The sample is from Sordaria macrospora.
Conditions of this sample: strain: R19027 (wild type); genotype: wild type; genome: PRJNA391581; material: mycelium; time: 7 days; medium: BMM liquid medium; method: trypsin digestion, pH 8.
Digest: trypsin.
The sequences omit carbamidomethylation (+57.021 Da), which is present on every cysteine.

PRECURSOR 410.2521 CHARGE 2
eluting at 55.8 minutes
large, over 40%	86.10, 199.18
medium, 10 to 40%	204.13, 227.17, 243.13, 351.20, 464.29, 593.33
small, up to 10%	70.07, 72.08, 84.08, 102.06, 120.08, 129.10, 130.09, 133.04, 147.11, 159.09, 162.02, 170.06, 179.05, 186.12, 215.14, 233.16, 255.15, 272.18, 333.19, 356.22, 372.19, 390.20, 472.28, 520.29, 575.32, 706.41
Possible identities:
1. LLELFGK (99%)
Chemical formula: C40H66N8O10
Precursor error: -0.7 ppm
Explained intensity: 91%
Cleavages seen: 6 of 6
Protein match: Nudix hydrolase domain-containing protein (SMACR_02163, A0A8S8ZYF5)
Protein's organism: Sordaria macrospora
Measured neutral mass: 818.490 Da
Order not shown by the fragments: none
Peak labels:
ion	m/z
y1+	147.11
y2+	204.13
y3+	351.20
y4+	464.29
y5+	593.33
y6+	706.41
b2+	227.17
b3+	356.22
y1-H2O+	129.10
y1-NH3+	130.09
y2-H2O+	186.12
y3-H2O+	333.19
y5-H2O+	575.32
a2+	199.18
int. LE-CO	215.14
int. LE	243.13
int. ELF-H2O	372.19
int. ELF	390.20
Imm-K-NH3	84.08
Imm-L/I	86.10
Imm-E	102.06
Imm-F	120.08